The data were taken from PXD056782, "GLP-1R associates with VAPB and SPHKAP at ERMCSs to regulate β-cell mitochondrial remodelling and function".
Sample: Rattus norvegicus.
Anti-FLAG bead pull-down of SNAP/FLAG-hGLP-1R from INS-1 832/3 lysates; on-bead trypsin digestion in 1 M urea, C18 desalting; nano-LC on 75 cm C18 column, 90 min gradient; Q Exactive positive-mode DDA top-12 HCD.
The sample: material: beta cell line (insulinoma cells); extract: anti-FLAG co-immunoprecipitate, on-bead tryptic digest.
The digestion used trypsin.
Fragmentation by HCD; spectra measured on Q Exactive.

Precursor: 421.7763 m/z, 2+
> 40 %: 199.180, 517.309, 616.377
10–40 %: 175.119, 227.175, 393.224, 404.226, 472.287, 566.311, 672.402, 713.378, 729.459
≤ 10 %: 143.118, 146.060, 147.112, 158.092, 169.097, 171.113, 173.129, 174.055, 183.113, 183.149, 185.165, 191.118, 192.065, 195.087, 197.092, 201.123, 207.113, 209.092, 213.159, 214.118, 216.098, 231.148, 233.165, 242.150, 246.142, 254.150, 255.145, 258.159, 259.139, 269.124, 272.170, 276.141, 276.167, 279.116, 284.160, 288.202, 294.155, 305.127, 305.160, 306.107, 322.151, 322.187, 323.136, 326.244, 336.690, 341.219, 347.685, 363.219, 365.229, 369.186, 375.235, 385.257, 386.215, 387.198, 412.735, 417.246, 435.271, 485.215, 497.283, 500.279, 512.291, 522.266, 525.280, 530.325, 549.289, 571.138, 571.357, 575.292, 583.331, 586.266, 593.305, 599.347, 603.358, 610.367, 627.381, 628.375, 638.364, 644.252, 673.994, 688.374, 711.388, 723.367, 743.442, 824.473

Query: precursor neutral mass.
Evaluating 2 × (m/z − 1.00728) gives 841.538 Da.

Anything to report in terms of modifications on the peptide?
Nope.

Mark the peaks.
175.119	y_1
276.167	y_2
404.226	y_3
517.309	y_4
616.377	y_5
729.459	y_6
227.175	b_2
326.244	b_3
158.092	y_1-NH3
258.159	y_2-H2O
259.139	y_2-NH3
386.215	y_3-H2O
387.198	y_3-NH3
500.279	y_4-NH3
599.347	y_5-NH3
199.180	a_2
185.165	int(LV-CO)
213.159	int(LV)
242.150	int(LQ)
341.219	int(VLQ)

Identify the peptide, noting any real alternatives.
#1 LLVLQTR - 99%
Another precursor seems to contribute: ERPAAIPIEIR [z=3] - y_2 288.202, y_3 417.246, b_5 525.280, y_4 530.325, y_5 627.381, b_6 638.364